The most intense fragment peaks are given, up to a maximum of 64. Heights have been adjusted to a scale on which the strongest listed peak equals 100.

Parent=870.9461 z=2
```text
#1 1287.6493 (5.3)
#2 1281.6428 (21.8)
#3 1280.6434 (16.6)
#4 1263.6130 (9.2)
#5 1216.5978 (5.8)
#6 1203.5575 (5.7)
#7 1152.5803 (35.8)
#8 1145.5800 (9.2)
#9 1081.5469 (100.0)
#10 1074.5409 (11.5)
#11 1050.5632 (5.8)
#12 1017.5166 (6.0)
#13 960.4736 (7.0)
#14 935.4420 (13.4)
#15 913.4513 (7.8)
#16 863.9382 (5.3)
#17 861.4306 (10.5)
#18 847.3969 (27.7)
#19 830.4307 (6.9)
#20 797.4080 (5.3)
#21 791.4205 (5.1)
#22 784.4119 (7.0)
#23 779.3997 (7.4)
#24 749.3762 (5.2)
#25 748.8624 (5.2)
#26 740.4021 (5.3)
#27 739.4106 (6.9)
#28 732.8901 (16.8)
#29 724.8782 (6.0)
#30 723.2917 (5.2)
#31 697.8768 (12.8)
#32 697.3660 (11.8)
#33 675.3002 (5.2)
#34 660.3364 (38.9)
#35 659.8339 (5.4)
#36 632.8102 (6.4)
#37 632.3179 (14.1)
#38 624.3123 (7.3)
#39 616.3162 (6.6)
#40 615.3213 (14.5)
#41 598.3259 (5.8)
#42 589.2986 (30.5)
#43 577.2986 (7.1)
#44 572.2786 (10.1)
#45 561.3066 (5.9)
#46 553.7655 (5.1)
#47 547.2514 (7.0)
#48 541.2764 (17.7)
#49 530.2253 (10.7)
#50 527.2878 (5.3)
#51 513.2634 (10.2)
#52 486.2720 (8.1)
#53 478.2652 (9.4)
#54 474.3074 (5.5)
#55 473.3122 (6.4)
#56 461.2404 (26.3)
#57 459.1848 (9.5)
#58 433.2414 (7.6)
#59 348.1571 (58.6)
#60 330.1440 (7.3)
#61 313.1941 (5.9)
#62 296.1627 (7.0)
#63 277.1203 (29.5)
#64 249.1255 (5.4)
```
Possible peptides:
* FEALQAPAC[+71.0371]HENLVK (prob. 0.99)
PTMs: propionamide on C9 | Monoisotopic mass: 1739.8665 Da | Share of listed intensity explained: 60% | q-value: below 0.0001 | Protein match: AP-2 complex subunit alpha-2 (AP2A2, O94973) | Position in protein: 483-497 | Taxon: Homo sapiens | Precursor neutral mass: 1739.878 Da | Residues whose order the peaks leave open: P7-A8, H10-E11, N12-K15
Peak assignments: 249.1255 [a2], 277.1203 [b2], 330.1440 [b3-H2O], 348.1571 [b3], 461.2404 [b4], 473.3122 [y4], 541.2764 [y9++], 561.3066 [a5], 572.2786 [b5-NH3], 589.2986 [b5], 632.3179 [y11-NH3++], 660.3364 [b6], 697.3660 [y12++], 723.2917 [internal PAC[+71.0371]HEN], 732.8901 [y13++], 739.4106 [y6], 797.4080 [y14++], 913.4513 [y7], 1081.5469 [y9], 1152.5803 [y10], 1263.6130 [y11-NH3], 1280.6434 [y11], 1281.6428 [y11 isotope]

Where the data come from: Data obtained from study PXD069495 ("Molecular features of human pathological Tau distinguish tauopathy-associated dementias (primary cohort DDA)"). The sample comes from Homo sapiens. The sample: material: cerebral cortex; clinical group: Alzheimer disease; extract: sarkosyl-insoluble fraction. Digestion was done with trypsin. The data come from timsTOF Pro.